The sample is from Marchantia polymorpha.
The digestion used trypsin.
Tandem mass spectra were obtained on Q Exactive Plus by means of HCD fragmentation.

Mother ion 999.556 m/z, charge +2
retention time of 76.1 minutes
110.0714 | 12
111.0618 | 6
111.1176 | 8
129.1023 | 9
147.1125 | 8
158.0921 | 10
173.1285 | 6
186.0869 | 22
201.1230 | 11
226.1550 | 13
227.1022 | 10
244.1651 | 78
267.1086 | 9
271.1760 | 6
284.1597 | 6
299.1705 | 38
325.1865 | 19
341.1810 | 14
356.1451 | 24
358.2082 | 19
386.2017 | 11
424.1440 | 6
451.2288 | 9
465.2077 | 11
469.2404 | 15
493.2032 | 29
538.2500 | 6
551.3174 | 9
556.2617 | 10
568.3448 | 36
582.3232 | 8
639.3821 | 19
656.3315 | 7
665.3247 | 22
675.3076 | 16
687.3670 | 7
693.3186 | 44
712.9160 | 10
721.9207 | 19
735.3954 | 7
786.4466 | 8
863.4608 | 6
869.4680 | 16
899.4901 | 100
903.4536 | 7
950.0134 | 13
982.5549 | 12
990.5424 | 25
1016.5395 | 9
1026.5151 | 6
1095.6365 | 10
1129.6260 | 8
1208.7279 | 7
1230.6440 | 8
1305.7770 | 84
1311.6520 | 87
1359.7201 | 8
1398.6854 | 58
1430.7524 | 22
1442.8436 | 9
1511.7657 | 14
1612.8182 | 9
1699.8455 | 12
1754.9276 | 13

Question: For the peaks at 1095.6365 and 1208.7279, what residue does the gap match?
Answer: Gap of 113.0914 observed, consistent with residue mass 113.0841 for leucine or isoleucine (L/I).

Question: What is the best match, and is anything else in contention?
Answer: VTPEEHPILLTEAPLNPK (prob. 90%)

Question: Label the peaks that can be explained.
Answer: H immonium at 110.07 | y1-H2O+ at 129.10 | y1+ at 147.11 | a2+ at 173.13 | b2+ at 201.12 | y2-H2O+ at 226.16 | internal PE at 227.10 | y2+ at 244.17 | internal EH at 267.11 | internal PLN at 325.19 | y3-NH3+ at 341.18 | internal PEE at 356.15 | y3+ at 358.21 | internal PEEH at 493.20 | b5-H2O+ at 538.25 | y5-NH3+ at 551.32 | b5+ at 556.26 | y5+ at 568.34 | y6+ at 639.38 | a6+ at 665.32 | b6-H2O+ at 675.31 | b6+ at 693.32 | y13-H2O++ at 712.92 | y13++ at 721.92 | y14++ at 786.45 | y8+ at 869.47 | y16++ at 899.49 | b8+ at 903.45 | y17++ at 950.01 | y9+ at 982.55 | precursor-H2O++ at 990.54 | b9+ at 1016.54 | y10+ at 1095.64 | b10+ at 1129.63 | y11+ at 1208.73 | y12+ at 1305.78 | b12+ at 1359.72 | b13+ at 1430.75 | y13+ at 1442.84 | b16+ at 1754.93

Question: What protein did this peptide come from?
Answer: Actin (AXG93_4905s1380, A0A176VHK6), residues 124 to 141 (other genes whose proteins hold it: 1).

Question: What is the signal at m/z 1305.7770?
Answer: For m/z 1305.7770, the assignment is y12+: the last 12 residues (PILLTEAPLNPK), charge 1+.

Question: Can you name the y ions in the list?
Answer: y1, y2, y3, y5, y6, y8, y9, y10, y11, y12, y13, y14, y16 and y17.